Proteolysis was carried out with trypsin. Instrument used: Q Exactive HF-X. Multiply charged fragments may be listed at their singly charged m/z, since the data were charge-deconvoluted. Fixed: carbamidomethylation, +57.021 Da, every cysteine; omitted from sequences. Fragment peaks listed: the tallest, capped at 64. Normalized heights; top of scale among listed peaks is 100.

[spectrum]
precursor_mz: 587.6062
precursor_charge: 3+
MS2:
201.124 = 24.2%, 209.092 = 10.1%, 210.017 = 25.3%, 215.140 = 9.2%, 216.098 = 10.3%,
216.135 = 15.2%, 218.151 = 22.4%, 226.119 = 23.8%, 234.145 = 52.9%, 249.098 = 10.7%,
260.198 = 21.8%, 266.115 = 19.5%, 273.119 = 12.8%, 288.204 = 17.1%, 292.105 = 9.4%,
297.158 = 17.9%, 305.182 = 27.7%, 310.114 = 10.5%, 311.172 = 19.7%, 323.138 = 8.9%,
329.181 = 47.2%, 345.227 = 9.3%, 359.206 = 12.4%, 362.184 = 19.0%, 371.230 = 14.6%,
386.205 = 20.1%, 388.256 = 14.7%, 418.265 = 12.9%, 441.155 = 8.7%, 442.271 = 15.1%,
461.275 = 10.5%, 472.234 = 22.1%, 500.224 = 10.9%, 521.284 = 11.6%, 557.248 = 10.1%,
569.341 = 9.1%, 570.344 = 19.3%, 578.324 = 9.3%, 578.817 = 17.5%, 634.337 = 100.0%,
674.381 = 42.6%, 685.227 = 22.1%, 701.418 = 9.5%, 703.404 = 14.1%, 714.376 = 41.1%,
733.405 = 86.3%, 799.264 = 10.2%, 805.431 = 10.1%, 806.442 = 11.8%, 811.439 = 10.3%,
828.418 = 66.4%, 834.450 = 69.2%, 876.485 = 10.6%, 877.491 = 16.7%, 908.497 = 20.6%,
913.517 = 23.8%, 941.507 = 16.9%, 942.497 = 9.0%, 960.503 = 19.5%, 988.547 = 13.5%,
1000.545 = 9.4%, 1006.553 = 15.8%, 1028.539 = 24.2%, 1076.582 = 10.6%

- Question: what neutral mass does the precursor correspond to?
  Applying (m/z − 1.00728) × 3 yields 1759.797 Da.

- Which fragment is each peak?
  b3-H2O = 292.105 | b3 = 310.114 | b4 = 441.155 | y5 = 634.337 | b6 = 685.227 | y6 = 733.405 | b7 = 799.264 | y7 = 834.450 | y9 = 1076.582

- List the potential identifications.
  * HGDMEDNKTVSLCVR [99%]

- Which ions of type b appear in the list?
  b3, b4, b6 and b7.

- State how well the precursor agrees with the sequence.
  Theory gives m/z 587.6067; the error is then -0.8 ppm.

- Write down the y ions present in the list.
  y5, y6, y7 and y9.

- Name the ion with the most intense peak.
  The signal at m/z 634.337 is annotated y5: the last 5 residues (SLCVR), charge 1+.